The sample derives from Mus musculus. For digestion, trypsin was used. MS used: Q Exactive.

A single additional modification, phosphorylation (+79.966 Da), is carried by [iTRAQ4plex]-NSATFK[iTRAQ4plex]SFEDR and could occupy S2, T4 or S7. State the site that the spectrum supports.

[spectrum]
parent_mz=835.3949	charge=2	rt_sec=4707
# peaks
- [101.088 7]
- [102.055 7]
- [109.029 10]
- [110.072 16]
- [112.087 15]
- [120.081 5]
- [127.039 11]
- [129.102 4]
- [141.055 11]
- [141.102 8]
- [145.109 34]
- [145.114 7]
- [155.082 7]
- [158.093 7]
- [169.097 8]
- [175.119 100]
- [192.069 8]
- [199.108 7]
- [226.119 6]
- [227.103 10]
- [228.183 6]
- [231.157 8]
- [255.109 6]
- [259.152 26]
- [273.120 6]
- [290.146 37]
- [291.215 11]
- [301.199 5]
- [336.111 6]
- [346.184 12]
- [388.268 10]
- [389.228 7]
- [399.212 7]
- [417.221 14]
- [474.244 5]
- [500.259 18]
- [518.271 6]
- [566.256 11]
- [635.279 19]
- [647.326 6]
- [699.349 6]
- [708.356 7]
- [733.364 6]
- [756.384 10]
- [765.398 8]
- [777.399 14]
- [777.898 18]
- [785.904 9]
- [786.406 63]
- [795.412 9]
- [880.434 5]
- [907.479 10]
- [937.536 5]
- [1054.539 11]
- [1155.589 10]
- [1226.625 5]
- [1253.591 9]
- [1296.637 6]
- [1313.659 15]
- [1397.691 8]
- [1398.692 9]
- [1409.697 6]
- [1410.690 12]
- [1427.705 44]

The modified residue is S7: [iTRAQ4plex]-NSATFK[iTRAQ4plex]S[Phospho]FEDR. The ion evidence from b4 at 518.271 and b6 at 937.536 matches a modified S7 and not a modification on T4. On the basis of b2 at 346.184, b3 at 417.221 and b4 at 518.271, the site that fits is S7, not S2.

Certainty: 99%
Annotated peaks: imm. E at 102.055, imm. R-NH3 at 112.087, imm. F at 120.081, intact tag at 145.109, y1-NH3 at 158.093, y1 at 175.119, a1 at 231.157, b1 at 259.152, y2-NH3 at 273.120, y2 at 290.146, b2 at 346.184, a3 at 389.228, b3-H2O at 399.212, b3 at 417.221, b4-H2O at 500.259, b4 at 518.271, y4 at 566.256, y5-H3PO4 at 635.279, b5-H2O at 647.326, b10-H3PO4^2+ at 699.349, p-H3PO4^2+ at 786.406, y6-H3PO4 at 907.479, b6 at 937.536, y7-H3PO4 at 1054.539, y8-H3PO4 at 1155.589, y9-H3PO4 at 1226.625, y10-H3PO4 at 1313.659, b10-H3PO4 at 1397.691, b10-H3PO4 13C at 1398.692